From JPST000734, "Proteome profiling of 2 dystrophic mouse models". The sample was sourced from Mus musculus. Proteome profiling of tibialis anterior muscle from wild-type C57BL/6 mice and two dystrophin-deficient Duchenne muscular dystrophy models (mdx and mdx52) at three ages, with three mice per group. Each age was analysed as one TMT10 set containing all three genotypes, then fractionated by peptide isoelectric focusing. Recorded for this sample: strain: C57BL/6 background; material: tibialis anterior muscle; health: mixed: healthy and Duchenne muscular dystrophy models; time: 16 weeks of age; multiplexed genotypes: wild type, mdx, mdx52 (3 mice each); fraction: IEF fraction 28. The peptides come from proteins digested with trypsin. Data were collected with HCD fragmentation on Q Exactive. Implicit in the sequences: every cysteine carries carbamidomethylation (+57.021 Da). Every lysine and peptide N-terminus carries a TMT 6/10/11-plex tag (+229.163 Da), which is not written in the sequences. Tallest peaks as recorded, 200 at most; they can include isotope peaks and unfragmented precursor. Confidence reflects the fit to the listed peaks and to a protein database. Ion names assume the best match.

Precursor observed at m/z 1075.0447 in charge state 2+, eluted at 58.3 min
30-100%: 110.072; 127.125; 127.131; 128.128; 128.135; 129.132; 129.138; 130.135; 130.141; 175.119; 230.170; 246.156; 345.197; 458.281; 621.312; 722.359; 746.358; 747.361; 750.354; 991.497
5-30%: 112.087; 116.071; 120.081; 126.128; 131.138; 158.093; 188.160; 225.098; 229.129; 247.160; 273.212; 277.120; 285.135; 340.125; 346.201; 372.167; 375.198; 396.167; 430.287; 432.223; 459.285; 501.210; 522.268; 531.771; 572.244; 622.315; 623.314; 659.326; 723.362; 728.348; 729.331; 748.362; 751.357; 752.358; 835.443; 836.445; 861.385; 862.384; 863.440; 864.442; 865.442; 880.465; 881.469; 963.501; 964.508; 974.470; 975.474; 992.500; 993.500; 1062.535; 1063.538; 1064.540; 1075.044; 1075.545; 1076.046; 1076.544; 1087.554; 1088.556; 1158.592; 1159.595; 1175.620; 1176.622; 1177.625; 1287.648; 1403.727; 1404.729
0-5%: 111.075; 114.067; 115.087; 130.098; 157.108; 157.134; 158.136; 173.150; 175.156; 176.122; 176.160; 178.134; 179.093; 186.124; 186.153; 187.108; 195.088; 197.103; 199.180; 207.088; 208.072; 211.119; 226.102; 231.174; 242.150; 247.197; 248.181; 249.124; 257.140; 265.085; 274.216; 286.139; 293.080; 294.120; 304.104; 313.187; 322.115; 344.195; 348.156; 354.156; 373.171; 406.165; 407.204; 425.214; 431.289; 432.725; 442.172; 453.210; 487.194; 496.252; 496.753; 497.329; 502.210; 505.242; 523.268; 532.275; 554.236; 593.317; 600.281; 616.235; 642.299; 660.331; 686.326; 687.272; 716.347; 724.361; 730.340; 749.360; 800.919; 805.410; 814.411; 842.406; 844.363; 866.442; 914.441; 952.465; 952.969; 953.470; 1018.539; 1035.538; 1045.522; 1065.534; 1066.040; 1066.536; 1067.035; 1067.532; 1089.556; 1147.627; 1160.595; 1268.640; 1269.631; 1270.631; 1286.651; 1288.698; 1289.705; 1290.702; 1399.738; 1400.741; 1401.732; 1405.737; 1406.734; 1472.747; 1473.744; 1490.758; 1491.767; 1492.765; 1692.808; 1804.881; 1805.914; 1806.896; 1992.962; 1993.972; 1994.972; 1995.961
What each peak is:
175.12,y1 +R
246.16,y2 +A
375.20,y3 +E
522.27,y4 +F
659.33,y5 +H
746.36,y6 +S
861.39,y7 +D
974.47,y8 +I
1087.55,y9 +L
1158.59,y10 +A
1286.65,y11 +Q
1399.74,y12 +L
1804.88,y15 +LM[Dioxidation]E
345.20,b1 +D
458.28,b2 +L
621.31,b3 +M[Dioxidation]
750.35,b4 +E
863.44,b5 +L
991.50,b6 +Q
1062.54,b7 +A
1175.62,b8 +L
1288.70,b9 +I
1403.73,b10 +D
1490.76,b11 +S
814.41,b12^2 +H
952.47,b14^2 +FE
157.11,y1-H2O
158.09,y1-NH3
229.13,y2-NH3
505.24,y4-NH3
642.30,y5-NH3
728.35,y6-H2O
729.33,y6-NH3
844.36,y7-NH3
1268.64,y11-H2O
1269.63,y11-NH3
1472.75,b11-H2O
1473.74,b11-NH3
805.41,b12-H2O^2
430.29,a2
593.32,a3
722.36,a4
835.44,a5
963.50,a6
1147.63,a8
1066.54,prec-NH3^2
1075.04,prec^2
197.10,SH-CO internal
207.09,SH-H2O internal
225.10,SH internal
242.15,LQ internal
257.14,HF-CO internal
265.09,M[Dioxidation]E-CO internal
277.12,LM[Dioxidation] internal
285.14,HF internal
293.08,M[Dioxidation]E internal
313.19,LQA internal
322.12,DSH-H2O internal
340.13,DSH internal
348.16,FEA internal
354.16,SHF-H2O internal
372.17,SHF internal
406.17,LM[Dioxidation]E internal
453.21,IDSH internal
487.19,DSHF internal
501.21,SHFE internal
110.07,imm H
112.09,imm R-NH3
120.08,imm F
230.17,intact tag
126.13,reporter ion
127.13,reporter ion
127.13,reporter ion
128.13,reporter ion
128.14,reporter ion
129.13,reporter ion
129.14,reporter ion
130.14,reporter ion
130.14,reporter ion
131.14,reporter ion
111.08,imm H+i
176.12,y1+i
226.10,SH internal+i
231.17,intact tag+i
247.16,y2+i
286.14,HF internal+i
346.20,b1+i
373.17,SHF internal+i
431.29,a2+i
459.29,b2+i
502.21,SHFE internal+i
523.27,y4+i
622.32,b3+i
623.31,b3+2i
660.33,y5+i
723.36,a4+i
724.36,a4+2i
730.34,y6-NH3+i
747.36,y6+i
748.36,y6+2i
749.36,y6+3i
751.36,b4+i
752.36,b4+2i
836.45,a5+i
862.38,y7+i
864.44,b5+i
865.44,b5+2i
866.44,b5+3i
952.97,b14^2+i
953.47,b14^2+2i
964.51,a6+i
975.47,y8+i
992.50,b6+i
993.50,b6+2i
1063.54,b7+i
1064.54,b7+2i
1065.53,b7+3i
1067.04,prec-NH3^2+i
1067.53,prec-NH3^2+2i
1075.55,prec^2+i
1076.05,prec^2+2i
1076.54,prec^2+3i
1088.56,y9+i
1089.56,y9+2i
1159.60,y10+i
1160.60,y10+2i
1176.62,b8+i
1177.63,b8+2i
1270.63,y11-NH3+i
1287.65,y11+i
1289.71,b9+i
1290.70,b9+2i
1400.74,y12+i
1404.73,b10+i
1405.74,b10+2i
1406.73,b10+3i
1491.77,b11+i
1492.77,b11+2i
Proposed peptides:
* DLM[Dioxidation]ELQALIDSHFEAR (0.90)
Formula: C90[13C]4H150N23[15N]O31S; Calculated mass: 2148.0724 Da; Bond coverage: 15 of 15; Protein's organism: Mus musculus